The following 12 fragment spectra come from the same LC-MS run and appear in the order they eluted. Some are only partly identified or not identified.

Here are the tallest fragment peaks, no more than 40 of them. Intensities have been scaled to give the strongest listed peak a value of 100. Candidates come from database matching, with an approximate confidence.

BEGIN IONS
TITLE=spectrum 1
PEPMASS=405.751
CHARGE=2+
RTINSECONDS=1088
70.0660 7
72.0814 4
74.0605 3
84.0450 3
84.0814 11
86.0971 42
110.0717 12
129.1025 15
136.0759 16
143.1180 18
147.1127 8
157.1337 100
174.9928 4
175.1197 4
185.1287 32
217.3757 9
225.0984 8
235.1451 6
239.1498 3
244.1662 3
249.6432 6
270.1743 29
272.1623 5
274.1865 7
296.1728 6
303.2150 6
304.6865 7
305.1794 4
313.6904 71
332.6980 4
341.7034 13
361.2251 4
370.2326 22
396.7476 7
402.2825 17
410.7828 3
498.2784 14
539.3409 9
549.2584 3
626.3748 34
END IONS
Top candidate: KHLASVR (0.60)
Fragment matches: 175.1197 = y1 | 274.1865 = y2 | 361.2251 = y3 | 341.7034 = y6++ | 332.6980 = y6-H2O++ | 396.7476 = precursor-H2O++ | 72.0814 = immonium V | 84.0814 = immonium K-NH3 | 86.0971 = immonium L/I | 110.0717 = immonium H

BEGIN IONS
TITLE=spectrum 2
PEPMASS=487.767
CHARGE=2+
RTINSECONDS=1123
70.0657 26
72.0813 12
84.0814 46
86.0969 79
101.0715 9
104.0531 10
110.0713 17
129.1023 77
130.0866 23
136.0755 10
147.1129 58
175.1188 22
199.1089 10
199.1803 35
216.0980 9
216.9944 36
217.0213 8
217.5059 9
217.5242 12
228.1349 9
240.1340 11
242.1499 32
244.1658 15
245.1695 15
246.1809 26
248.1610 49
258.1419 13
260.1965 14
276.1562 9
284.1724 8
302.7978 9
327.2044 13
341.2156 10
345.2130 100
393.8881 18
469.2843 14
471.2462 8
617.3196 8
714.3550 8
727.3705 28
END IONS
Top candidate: TKQTGNPTK (0.55)
Fragment matches: 147.1129 = y1 | 248.1610 = y2 | 345.2130 = y3 | 617.3196 = y6 | 727.3705 = b7 | 129.1023 = y1-H2O | 130.0866 = y1-NH3 | 327.2044 = y3-H2O | 70.0657 = immonium P | 84.0814 = immonium K-NH3 | 101.0715 = immonium Q

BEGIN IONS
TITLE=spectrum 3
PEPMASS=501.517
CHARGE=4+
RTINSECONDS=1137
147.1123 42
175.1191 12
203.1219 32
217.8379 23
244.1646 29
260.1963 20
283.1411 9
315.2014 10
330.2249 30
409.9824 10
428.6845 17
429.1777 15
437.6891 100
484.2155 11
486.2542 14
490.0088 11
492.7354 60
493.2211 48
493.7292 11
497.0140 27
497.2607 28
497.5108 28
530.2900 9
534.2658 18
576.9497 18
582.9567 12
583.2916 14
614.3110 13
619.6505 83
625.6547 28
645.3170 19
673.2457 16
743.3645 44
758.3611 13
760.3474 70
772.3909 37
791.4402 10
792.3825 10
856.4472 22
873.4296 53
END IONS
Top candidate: no reliable match

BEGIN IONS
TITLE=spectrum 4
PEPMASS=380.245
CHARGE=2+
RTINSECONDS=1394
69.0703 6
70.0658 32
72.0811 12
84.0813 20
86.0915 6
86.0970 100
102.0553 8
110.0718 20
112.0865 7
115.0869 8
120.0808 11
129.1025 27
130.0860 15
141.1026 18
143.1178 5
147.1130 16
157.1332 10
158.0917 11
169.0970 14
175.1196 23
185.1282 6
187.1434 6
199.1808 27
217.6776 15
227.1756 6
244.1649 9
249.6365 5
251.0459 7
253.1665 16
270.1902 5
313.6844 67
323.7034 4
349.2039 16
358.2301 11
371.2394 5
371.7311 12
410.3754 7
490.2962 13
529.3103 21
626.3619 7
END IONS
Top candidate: no peptide assigned

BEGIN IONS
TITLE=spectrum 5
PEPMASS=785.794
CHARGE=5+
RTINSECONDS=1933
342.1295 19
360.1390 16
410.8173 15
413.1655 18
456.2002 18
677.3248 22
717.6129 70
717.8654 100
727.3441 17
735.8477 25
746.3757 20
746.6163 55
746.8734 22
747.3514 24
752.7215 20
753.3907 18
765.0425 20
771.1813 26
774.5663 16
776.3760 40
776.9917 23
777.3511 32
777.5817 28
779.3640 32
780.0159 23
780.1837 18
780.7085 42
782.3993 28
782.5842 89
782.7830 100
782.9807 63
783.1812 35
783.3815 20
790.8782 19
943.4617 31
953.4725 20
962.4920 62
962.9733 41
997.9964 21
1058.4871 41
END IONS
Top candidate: not identified

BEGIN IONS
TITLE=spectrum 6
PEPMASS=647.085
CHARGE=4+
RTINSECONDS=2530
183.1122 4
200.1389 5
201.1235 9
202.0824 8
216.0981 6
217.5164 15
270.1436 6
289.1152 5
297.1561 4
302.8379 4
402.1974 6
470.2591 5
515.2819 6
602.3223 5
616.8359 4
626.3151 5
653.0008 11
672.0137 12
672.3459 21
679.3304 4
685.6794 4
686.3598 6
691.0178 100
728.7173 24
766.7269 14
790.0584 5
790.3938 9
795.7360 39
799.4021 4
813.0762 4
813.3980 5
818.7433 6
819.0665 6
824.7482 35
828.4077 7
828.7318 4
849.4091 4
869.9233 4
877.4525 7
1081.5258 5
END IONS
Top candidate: LSSNLGGPGSSRTPPSGRPFSGLNSR (0.90)
PTMs: none; Organism: Mus musculus
Fragment matches: 877.4525 = y8 | 686.3598 = y13++ | 653.0008 = y19+++ | 672.0137 = y20+++ | 691.0178 = y21+++ | 728.7173 = y22+++ | 766.7269 = y23+++ | 795.7360 = y24+++ | 824.7482 = y25+++ | 201.1235 = b2 | 402.1974 = b4 | 515.2819 = b5 | 183.1122 = b2-H2O | 270.1436 = b3-H2O | 202.0824 = internal SN | 289.1152 = internal SSN | 672.3459 = y20+++ 13C

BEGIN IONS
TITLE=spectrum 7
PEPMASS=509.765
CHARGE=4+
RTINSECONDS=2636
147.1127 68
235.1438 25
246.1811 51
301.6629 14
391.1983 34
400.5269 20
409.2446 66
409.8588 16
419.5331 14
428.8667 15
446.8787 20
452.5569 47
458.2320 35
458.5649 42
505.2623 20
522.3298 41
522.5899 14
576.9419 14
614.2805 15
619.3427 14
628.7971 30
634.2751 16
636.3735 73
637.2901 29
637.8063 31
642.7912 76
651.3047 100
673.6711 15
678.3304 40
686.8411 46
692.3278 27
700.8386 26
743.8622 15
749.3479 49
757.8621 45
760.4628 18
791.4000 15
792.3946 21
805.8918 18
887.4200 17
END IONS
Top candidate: no confident match

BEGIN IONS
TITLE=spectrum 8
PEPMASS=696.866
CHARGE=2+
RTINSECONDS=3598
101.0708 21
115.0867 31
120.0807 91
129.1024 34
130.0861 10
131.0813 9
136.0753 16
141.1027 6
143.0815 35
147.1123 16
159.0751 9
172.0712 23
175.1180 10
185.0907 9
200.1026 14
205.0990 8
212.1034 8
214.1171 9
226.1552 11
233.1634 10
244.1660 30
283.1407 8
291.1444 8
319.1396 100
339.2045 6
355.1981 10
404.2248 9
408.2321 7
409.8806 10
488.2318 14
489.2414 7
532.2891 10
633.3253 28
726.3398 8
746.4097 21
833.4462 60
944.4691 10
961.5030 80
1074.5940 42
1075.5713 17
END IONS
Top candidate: none found

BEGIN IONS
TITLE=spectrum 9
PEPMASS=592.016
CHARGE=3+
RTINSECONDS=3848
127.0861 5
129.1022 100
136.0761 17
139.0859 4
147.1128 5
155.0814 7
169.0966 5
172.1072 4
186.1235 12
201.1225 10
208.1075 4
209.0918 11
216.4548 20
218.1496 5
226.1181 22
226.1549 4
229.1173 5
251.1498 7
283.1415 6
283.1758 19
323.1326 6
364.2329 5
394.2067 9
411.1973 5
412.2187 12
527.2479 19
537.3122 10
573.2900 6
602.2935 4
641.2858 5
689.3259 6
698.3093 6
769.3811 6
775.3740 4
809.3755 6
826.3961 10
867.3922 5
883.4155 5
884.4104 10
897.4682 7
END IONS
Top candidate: none found

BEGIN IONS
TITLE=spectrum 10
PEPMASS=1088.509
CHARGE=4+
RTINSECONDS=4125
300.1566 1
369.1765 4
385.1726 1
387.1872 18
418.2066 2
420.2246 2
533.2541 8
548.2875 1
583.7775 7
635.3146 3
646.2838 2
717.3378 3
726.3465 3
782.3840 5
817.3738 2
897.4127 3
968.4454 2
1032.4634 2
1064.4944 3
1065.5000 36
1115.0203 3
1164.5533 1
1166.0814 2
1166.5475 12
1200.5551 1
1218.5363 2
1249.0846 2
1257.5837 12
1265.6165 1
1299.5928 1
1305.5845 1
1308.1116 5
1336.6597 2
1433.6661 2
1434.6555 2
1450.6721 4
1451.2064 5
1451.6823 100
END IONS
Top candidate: unknown

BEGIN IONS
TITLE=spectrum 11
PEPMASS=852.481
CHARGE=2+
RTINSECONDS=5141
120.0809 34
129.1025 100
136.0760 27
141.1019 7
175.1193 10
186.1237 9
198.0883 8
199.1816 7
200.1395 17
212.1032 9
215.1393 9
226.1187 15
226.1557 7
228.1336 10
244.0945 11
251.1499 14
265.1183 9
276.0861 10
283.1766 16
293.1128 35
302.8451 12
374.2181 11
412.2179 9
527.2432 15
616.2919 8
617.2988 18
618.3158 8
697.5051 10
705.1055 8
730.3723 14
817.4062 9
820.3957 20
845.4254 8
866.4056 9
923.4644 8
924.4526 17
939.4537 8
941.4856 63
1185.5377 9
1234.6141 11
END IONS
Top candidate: no peptide assigned

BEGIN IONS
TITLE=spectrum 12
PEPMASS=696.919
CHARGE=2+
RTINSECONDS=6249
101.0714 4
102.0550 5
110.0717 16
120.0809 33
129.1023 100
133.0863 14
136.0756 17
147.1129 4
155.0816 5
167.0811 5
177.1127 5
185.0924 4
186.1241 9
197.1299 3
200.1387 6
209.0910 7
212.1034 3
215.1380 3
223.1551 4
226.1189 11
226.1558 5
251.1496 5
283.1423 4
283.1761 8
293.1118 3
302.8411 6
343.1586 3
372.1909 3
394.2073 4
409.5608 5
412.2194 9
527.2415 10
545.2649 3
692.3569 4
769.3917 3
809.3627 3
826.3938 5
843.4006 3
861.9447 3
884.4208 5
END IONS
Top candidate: unassigned

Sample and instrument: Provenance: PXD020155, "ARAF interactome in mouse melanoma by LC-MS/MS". The biological material was derived from Mus musculus. NP40 lysis; anti-ARAF immunoprecipitation with protein-A magnetic beads; on-bead trypsin/LysC digestion; C18 StageTip desalting; nanoLC on a 50 cm C18 column; Q Exactive HF-X, data-dependent top-20 HCD, label-free. Conditions of this sample: strain: NRAS-mutated mouse melanoma cells; material: cultured melanoma cells; medium: HAM F-12 with 10% fetal bovine serum; extract: anti-ARAF immunoprecipitation, on-bead tryptic digest. Enzyme: trypsin. Instrument: Q Exactive HF-X (fragmentation by HCD).